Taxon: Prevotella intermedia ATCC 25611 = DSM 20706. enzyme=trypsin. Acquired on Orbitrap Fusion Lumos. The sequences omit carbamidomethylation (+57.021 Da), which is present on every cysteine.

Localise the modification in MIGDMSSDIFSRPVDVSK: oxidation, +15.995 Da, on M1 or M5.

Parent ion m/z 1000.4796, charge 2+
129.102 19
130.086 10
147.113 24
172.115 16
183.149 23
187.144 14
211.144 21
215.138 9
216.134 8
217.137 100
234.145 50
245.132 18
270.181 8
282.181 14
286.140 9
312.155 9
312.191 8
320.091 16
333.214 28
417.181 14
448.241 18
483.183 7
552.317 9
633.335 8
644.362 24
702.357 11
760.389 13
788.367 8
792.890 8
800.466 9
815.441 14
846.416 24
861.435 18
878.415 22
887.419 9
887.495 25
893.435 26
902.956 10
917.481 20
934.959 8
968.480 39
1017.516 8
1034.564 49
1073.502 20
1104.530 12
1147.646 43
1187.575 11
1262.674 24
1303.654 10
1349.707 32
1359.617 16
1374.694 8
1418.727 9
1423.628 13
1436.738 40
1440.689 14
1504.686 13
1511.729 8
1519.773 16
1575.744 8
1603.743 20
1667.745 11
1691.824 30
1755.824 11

A modification at M5 accounts for b2 at 245.132, b4 at 417.181 and y16++ at 878.415, whereas one at M1 does not. The modification is placed on M5, which gives MIGDM(ox)SSDIFSRPVDVSK.

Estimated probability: 99%
Fragment ions:
| m/z | ion |
|---|---|
| 129.102 | y1-H2O |
| 130.086 | y1-NH3 |
| 147.113 | y1 |
| 216.134 | y2-H2O |
| 217.137 | a2 |
| 234.145 | y2 |
| 245.132 | b2 |
| 286.140 | int(IGD) |
| 312.155 | int(PVD) |
| 320.091 | int(GDM(ox)) |
| 333.214 | y3 |
| 417.181 | b4 |
| 448.241 | y4 |
| 644.362 | y6 |
| 800.466 | y7 |
| 846.416 | y16-CH4SO++ |
| 878.415 | y16++ |
| 887.495 | y8 |
| 902.956 | y17-CH4SO++ |
| 934.959 | y17++ |
| 968.480 | parent-CH4SO++ |
| 1034.564 | y9 |
| 1147.646 | y10 |
| 1262.674 | y11 |
| 1349.707 | y12 |
| 1418.727 | y13-H2O |
| 1436.738 | y13 |
| 1519.773 | y14-CH4SO |
| 1603.743 | b15-CH4SO |
| 1667.745 | b15 |
| 1691.824 | y16-CH4SO |
| 1755.824 | y16 |